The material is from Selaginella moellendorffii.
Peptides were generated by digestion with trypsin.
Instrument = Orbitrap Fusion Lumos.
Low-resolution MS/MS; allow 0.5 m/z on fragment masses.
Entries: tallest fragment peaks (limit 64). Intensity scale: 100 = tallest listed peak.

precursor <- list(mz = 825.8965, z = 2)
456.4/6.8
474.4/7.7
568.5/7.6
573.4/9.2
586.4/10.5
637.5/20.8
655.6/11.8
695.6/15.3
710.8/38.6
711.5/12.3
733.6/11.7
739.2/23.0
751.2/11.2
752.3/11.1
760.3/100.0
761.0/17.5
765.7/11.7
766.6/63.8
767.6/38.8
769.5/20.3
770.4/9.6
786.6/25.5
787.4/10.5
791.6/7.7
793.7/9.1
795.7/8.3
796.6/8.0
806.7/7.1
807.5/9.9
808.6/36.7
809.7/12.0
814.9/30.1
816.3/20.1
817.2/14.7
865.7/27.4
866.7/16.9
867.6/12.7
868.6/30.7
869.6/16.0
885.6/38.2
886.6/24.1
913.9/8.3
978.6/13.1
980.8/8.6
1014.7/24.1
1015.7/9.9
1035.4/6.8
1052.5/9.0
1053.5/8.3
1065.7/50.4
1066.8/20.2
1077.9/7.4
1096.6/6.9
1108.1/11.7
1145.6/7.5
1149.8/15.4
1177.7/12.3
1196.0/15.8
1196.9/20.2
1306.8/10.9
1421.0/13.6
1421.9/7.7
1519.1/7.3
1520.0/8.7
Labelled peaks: y4 474.4; y5 +Y 637.5; y6 +E 766.6; y7 +V 865.7; y8 +L 978.6; y9 +S 1065.7; b5 586.4; b7 +SL 786.6; b8 +V 885.6; b9 +E 1014.7; b10 +Y 1177.7; b11 +E 1306.8; b13 +LV 1519.1; b5-H2O 568.5; b7-NH3 769.5; b8-NH3 868.6; y6 isotope 767.6; b7-NH3 isotope 770.4; y7 isotope 866.7; b8-NH3 isotope 869.6; b8 isotope 886.6; b9 isotope 1015.7; y9 isotope 1066.8
Possible sequences:
* EDNNLSLVEYELVN: 0.99
Mods: none | Elemental formula: C71H111N17O28 | Precursor mass error: +0.0 ppm | Explained intensity: 45% | Bond coverage: 8 of 13 | Precursor neutral mass: 1649.778 Da | Residues the ladder does not order: E1-L5, L12-V13